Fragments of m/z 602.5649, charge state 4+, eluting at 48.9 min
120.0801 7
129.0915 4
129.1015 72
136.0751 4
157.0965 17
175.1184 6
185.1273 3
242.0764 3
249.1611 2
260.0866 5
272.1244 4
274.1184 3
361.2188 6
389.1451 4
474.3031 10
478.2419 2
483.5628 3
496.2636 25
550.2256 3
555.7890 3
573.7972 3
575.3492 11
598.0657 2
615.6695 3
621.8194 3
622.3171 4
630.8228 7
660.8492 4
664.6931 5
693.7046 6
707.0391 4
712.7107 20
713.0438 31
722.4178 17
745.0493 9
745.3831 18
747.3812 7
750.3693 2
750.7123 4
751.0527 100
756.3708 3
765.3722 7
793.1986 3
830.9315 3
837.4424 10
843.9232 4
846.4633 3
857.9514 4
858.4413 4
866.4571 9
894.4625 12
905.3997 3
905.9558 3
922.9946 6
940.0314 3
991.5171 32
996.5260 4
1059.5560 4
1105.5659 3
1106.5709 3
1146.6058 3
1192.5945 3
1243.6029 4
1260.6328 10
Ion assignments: 175.1184 (y1 +R), 361.2188 (y3 +SV), 474.3031 (y4 +L), 575.3492 (y5 +T), 722.4178 (y6 +F), 837.4424 (y7 +D), 894.4625 (y8 +G), 991.5171 (y9 +P), 496.2636 (y9++), 1105.5659 (y10 +N), 1192.5945 (y11 +S), 660.8492 (y12++ +K), 830.9315 (y15++ +RPS), 866.4571 (y16++ +A), 922.9946 (y17++ +L), 615.6695 (y17+++), 996.5260 (y18++ +F), 664.6931 (y18+++), 693.7046 (y19+++ +S), 712.7107 (y20+++ +G), 751.0527 (y21+++ +D), 157.0965 (b2 +GV), 272.1244 (b3 +D), 745.0493 (b22+++), 857.9514 (y16-NH3++), 1059.5560 (y20-H2O++), 129.1015 (a2), 598.0657 (prec-H2O++++), 185.1273 (internal LA), 242.0764 (internal DGS-H2O), 260.0866 (internal DGS), 120.0801 (imm. F), 713.0438 (y20+++ iso1), 745.3831 (b22+++ iso1), 1106.5709 (y10 iso1)
Rank 1: GVDGSFLARPSKSNPGDFTLSVR (99%)
Molecular formula: C105H167N31O34 | Matched intensity: 81% | Bonds covered: 18 of 22 | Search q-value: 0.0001 | Order taken from the database: G1-V2, R9-S11, S21-V22

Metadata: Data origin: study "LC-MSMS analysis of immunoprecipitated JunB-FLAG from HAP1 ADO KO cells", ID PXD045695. Organism: Homo sapiens. Sample conditions: strain: HAP1; material: cells; genotype: ADO knockout, transfected with JUNB-FLAG plasmid; health: chronic myelogenous leukemia derived cell line; treatment: non-targeting control siRNA; dose: 25 nM siRNA; medium: IMDM; extract: JUNB-FLAG immunoprecipitation (Flag-Trap), Arg-C digest. Spectra were recorded on Orbitrap Eclipse using HCD fragmentation.